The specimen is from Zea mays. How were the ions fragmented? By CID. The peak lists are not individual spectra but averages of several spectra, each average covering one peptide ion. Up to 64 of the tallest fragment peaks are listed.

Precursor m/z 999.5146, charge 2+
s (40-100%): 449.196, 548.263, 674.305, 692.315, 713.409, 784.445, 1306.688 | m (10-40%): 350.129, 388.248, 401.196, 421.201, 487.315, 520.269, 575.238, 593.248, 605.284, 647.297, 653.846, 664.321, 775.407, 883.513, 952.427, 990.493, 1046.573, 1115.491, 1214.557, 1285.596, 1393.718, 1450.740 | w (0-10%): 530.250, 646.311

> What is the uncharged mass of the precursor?
1997.015 Da [(m/z − 1.00728) × 2].

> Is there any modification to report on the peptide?
Modifications to report: none.

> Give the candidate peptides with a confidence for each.
1. FSDVVGSPYYVAPEVLQK (99%)

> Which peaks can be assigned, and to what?
350.129: b3
388.248: y3
401.196: internal-SDVV
421.201: a4
449.196: b4
487.315: y4
520.269: a5
530.250: b5-H2O
548.263: b5
605.284: b6
653.846: y11++
664.321: a7
674.305: b7-H2O
692.315: b7
713.409: y6
775.407: y14++
784.445: y7
883.513: y8
952.427: b9
990.493: p-H2O++
1046.573: y9
1115.491: b10
1214.557: b11
1285.596: b12
1306.688: y11
1393.718: y12
1450.740: y13

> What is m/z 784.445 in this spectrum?
What appears at m/z 784.445 is y7, namely the last 7 residues (APEVLQK), charge 1+.

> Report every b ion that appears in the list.
b3, b4, b5, b6, b7, b9, b10, b11 and b12.

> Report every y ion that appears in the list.
y3, y4, y6, y7, y8, y9, y11, y12, y13 and y14.